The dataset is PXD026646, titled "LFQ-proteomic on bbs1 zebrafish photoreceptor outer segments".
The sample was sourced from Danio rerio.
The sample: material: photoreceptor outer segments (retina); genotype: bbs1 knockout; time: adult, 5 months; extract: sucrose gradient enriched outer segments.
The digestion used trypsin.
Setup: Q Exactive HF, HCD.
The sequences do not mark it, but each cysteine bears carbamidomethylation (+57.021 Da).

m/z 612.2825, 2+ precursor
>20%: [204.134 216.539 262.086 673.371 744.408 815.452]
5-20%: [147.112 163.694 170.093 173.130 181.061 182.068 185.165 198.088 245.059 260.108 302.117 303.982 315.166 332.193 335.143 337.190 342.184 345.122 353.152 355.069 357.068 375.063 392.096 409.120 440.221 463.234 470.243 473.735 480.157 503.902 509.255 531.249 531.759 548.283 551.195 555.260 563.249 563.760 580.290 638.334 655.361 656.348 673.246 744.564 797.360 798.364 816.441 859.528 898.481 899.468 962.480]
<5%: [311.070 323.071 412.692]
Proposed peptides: {"NM[Oxidation]M[Oxidation]AAPLMQGK": "almost certain"}
Modifications: oxidation on M2 and oxidation on M3
Share of listed intensity explained: 57%
Bond coverage: 9 of 10
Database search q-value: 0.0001
Protein: Phosphodiesterase (pde6c, Q6P4P8)
Organism: Danio rerio
Neutral mass: 1222.550 Da
Order not shown by the fragments: P6-L7
Fragment assignments:
147.112 → y(1) +K
204.134 → y(2) +G
332.193 → y(3) +Q
463.234 → y(4) +M
673.371 → y(6) +PL
337.190 → y(6)++
744.408 → y(7) +A
815.452 → y(8) +A
962.480 → y(9) +M[Oxidation]
555.260 → y(10)++ +M[Oxidation]
262.086 → b(2) +NM[Oxidation]
409.120 → b(3) +M[Oxidation]
480.157 → b(4) +A
551.195 → b(5) +A
315.166 → y(3)-NH3
656.348 → y(6)-NH3
898.481 → y(9)-CH4SO
198.088 → b(2)-CH4SO
245.059 → b(2)-NH3
345.122 → b(3)-CH4SO
392.096 → b(3)-NH3
260.108 → int MQ
342.184 → int PLM
470.243 → int PLMQ